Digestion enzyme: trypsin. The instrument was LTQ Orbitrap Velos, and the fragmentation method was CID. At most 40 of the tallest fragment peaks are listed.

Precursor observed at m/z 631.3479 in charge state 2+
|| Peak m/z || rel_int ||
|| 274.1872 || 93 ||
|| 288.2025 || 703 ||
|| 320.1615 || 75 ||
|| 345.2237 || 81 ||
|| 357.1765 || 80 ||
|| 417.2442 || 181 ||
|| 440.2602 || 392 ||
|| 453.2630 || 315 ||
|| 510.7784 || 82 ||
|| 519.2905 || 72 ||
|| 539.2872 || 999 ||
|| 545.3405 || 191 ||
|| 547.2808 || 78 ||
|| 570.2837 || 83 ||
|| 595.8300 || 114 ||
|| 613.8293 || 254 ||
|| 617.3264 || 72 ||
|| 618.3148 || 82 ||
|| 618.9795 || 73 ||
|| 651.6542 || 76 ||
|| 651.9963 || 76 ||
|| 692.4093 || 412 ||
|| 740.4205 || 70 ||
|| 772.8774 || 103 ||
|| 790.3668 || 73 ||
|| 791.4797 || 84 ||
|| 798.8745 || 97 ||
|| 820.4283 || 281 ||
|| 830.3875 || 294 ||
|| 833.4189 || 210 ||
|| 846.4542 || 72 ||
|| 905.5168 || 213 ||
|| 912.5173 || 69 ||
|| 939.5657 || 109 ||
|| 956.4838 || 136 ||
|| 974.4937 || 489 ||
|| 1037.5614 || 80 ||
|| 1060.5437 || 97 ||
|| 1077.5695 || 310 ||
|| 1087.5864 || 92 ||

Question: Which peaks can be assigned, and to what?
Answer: y(2) +LR = 288.2025; y(3) +E = 417.2442; y(4) +K = 545.3405; y(5) +F = 692.4093; y(6) +V = 791.4797; y(7) +N = 905.5168; y(7)^2+ = 453.2630; y(8)^2+ +D = 510.7784; y(9) +G = 1077.5695; y(9)^2+ = 539.2872; y(10)^2+ +I = 595.8300; b(4) = 357.1765; b(6) +NV = 570.2837; b(9) +FKE = 974.4937; b(10) +L = 1087.5864; y(9)-17 = 1060.5437; b(9)-18 = 956.4838

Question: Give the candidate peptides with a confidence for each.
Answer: AIGDNVFKELR (confident)

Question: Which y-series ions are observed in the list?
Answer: y2, y3, y4, y5, y6, y7, y8, y9 and y10.

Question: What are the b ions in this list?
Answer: b4, b6, b9 and b10.

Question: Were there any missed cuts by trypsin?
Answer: 1 skipped, after K8.

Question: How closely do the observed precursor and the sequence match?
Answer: Theoretical m/z 631.3486; mass error -1.1 ppm.